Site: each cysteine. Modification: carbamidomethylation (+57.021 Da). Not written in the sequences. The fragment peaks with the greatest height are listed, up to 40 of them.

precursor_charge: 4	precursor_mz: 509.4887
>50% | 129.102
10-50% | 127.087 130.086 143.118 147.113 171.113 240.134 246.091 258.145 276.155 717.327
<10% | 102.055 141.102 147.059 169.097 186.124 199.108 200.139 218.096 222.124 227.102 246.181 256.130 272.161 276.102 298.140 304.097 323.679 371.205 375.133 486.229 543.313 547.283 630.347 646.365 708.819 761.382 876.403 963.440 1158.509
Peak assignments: 147.11 y1+ | 276.16 y2+ | 547.28 y4+ | 323.68 y5++ | 761.38 y6+ | 876.40 y7+ | 963.44 y8+ | 717.33 y13++ | 129.10 y1-H2O+ | 130.09 y1-NH3+ | 258.15 y2-H2O+ | 708.82 y13-NH3++ | 186.12 a2+ | 256.13 int. PAS | 371.21 int. DVR | 486.23 int. DDVR | 102.06 immonium E
Sequence: (carb)-VAMEKPASTNSDDVRDEK
P(correct): 90%
Alternative assignments: none in contention
Molecular formula: C81H135N25O34S
Calculated monoisotopic mass: 2033.9324 Da
Taxon: Homo sapiens
Measured neutral mass: 2033.926 Da
Order not shown by the fragments: V1-K5, P6-N10, R15-D16

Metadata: Sampled organism(s): Homo sapiens. Sample conditions: run type: fraction series; material: post-mortem brain tissue; clinical group: dementia; fraction: ERLIC fraction 11. Fragmented using HCD.